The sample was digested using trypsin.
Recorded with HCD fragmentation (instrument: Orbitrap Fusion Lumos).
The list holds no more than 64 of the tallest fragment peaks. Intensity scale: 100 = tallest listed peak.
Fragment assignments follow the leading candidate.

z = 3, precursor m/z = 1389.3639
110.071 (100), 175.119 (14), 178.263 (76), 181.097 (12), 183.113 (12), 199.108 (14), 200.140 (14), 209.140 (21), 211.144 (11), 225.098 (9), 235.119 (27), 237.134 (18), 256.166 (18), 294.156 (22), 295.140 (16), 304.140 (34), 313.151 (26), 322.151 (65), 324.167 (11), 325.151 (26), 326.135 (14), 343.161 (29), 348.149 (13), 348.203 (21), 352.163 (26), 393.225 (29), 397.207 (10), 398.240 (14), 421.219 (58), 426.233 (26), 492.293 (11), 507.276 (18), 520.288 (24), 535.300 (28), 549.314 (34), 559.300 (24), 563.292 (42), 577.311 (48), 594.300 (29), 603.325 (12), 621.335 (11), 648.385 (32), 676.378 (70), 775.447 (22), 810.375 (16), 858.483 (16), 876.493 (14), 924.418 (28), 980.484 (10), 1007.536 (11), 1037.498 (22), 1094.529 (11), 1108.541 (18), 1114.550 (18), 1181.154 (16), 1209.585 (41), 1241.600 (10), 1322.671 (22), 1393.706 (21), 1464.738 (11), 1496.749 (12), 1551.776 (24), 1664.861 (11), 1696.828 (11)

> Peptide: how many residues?
39 residues in total.

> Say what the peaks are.
175.119 y1 +R, 393.225 y3 +FA, 594.300 y5 +SN, 810.375 y7 +SE, 924.418 y8 +N, 1037.498 y9 +L, 1108.541 y10 +A, 1209.585 y11 +T, 1322.671 y12 +I, 1393.706 y13 +A, 1464.738 y14 +A, 1551.776 y15 +S, 1664.861 y16 +L, 256.166 b3 +AAL, 577.311 b6 +PSH, 676.378 b7 +V, 775.447 b8 +V, 876.493 b9 +T, 1007.536 b10 +M, 1496.749 b14, 1114.550 y21-NH3++, 559.300 b6-H2O, 858.483 b9-H2O, 549.314 a6, 648.385 a7, 181.097 int. PT-H2O, 199.108 int. PT, 209.140 int. HV-CO, 211.144 int. LP, 225.098 int. SH, 235.119 int. HP, 237.134 int. HV, 295.140 int. PTN-H2O, 304.140 int. PSH-H2O, 313.151 int. PTN, 322.151 int. PSH, 324.167 int. SHV, 343.161 int. LDN, 348.203 int. LHP, 421.219 int. PSHV, 426.233 int. PTNL, 520.288 int. PSHVV, 563.292 int. PTNLH, 621.335 int. PSHVVT, 110.071 immonium H

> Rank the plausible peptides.
AALPSHVVTMLDNFPTNLHPMSQLSAAITALNSESNFAR
Posterior probability: 99%
Could also be: -